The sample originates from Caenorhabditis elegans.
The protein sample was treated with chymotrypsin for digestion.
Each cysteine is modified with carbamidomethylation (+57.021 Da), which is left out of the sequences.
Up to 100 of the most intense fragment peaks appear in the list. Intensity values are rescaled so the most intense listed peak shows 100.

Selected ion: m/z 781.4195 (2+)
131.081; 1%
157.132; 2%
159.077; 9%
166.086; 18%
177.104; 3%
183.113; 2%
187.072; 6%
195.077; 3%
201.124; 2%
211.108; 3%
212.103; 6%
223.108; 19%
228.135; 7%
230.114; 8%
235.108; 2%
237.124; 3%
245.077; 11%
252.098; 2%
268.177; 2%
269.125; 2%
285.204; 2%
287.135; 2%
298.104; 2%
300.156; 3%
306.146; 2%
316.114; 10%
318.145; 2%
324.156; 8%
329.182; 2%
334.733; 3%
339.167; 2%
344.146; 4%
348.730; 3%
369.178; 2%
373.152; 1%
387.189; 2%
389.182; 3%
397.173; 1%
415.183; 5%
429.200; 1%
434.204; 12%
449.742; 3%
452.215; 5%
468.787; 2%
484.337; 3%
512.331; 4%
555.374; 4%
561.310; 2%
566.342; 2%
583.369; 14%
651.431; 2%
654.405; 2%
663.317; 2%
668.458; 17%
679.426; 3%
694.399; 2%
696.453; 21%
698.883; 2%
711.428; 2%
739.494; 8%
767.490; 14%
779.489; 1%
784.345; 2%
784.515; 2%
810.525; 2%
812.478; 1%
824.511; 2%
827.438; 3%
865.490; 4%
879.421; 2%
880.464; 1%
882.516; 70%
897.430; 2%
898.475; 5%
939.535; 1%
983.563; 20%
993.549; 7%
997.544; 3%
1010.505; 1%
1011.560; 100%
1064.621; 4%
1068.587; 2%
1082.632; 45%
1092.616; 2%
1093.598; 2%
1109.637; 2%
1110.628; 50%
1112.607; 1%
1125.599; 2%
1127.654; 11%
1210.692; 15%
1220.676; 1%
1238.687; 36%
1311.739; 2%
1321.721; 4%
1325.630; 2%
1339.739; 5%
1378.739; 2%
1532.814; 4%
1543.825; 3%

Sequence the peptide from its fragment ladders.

For the precursor at m/z 781.4195 in charge state 2+, the neutral mass is 1560.824 Da.

The y series goes from the C-terminus, and its starting value is water plus a proton (19.018):
y1 166.086: +147.068 = F
y2 223.108: +57.022 = G
y3 324.156: +101.048 = T
y4 452.215: +128.059 = Q
Interval from the last y ion to the full peptide (MH+): 1109.62 = a gap that this step does not resolve

Start at 1.007 (a proton) and follow the b series from the N-terminus:
b2 285.204: +284.197 = a gap, perhaps K + R
b 512.331: +227.127 = a gap, perhaps A + R, or L/I + N, or Q + V
b 583.369: +71.038 = A
b 696.453: +113.084 = L/I
b 767.490: +71.037 = A
b 882.516: +115.026 = D
b 1011.560: +129.044 = E
b 1110.628: +99.068 = V
b 1238.687: +128.059 = Q
b 1339.739: +101.052 = T
How far from the last b ion to MH+ minus water? 204.08 = a gap, perhaps F + G

So far the sequence reads (284.197 Da)(227.127 Da)ALADEVQTGF, with masses in place of the unread parts. L stands for leucine or isoleucine, which have the same mass.

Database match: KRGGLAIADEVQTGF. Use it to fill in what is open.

Gap 284.197 -> KR (284.196)
Gap 227.127 -> GGL (227.127)
Peptide mass: 1560.826 Da (calculated).

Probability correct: 99%
Interpreted peaks:
166.086 y1
223.108 y2
324.156 y3
452.215 y4
285.204 b2
512.331 b5
583.369 b6
696.453 b7
348.730 b7++
767.490 b8
882.516 b9
1011.560 b10
1110.628 b11
1238.687 b12
1339.739 b13
698.883 b14++
306.146 y3-H2O
434.204 y4-H2O
268.177 b2-NH3
566.342 b6-NH3
679.426 b7-NH3
865.490 b9-NH3
993.549 b10-H2O
1092.616 b11-H2O
1093.598 b11-NH3
1220.676 b12-H2O
1321.721 b13-H2O
1378.739 b14-H2O
484.337 a5
555.374 a6
668.458 a7
739.494 a8
983.563 a10
1082.632 a11
1210.692 a12
1311.739 a13
131.081 int TG-CO
159.077 int TG
187.072 int AD
212.103 int QT-H2O
228.135 int VQ
230.114 int QT
245.077 int DE
269.125 int QTG-H2O
287.135 int QTG
298.104 int ADE-H2O
300.156 int IAD
316.114 int ADE
329.182 int VQT
344.146 int DEV
415.183 int ADEV
429.200 int IADE